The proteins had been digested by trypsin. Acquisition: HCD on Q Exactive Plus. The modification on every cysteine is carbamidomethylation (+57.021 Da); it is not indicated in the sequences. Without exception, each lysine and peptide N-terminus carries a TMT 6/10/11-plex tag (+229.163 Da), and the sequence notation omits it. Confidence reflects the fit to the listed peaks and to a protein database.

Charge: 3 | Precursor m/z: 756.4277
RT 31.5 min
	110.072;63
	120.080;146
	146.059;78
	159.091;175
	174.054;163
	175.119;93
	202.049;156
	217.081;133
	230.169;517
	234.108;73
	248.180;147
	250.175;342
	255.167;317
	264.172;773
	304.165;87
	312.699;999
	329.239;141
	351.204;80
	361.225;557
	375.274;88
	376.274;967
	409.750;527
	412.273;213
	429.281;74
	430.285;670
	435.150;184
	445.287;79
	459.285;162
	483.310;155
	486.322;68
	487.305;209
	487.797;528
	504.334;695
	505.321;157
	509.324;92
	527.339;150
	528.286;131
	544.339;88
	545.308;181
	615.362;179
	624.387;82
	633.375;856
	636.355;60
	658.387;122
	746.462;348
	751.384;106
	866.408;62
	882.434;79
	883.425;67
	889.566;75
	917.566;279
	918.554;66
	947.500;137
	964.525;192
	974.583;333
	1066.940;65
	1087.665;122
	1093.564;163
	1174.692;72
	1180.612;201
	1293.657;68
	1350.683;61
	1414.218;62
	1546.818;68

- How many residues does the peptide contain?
  16 amino acid residues.

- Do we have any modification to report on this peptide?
  Yes, the peptide bears dioxidation on W12.

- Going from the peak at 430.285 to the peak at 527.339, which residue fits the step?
  Taking the difference yields 97.054, in agreement with proline (P), residue mass 97.053.

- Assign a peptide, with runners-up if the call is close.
  VTPPPPVGLSEW[Dioxidation]IEQK [very likely, 90%]

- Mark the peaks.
  y1 at 376.274, y2 at 504.334, y3 at 633.375, y4 at 746.462, y5 at 964.525, y6 at 1093.564, y7 at 1180.612, y11 at 1546.818, b1 at 329.239, b2 at 430.285, b3 at 527.339, b4 at 624.387, b7 at 917.566, b8 at 974.583, b9 at 1087.665, b10 at 1174.692, y2-H2O at 486.322, y2-NH3 at 487.305, y3-H2O at 615.362, y5-NH3 at 947.500, b2-H2O at 412.273, b3-H2O at 509.324, a7 at 889.566, SE internal at 217.081, PPVG internal at 351.204, SEW[Dioxidation] internal at 435.150, PPPPVG internal at 545.308, immonium W at 159.091, tag ion at 230.169

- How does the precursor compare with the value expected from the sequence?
  The calculated m/z equals 756.4278; accordingly, the error equals -0.1 ppm.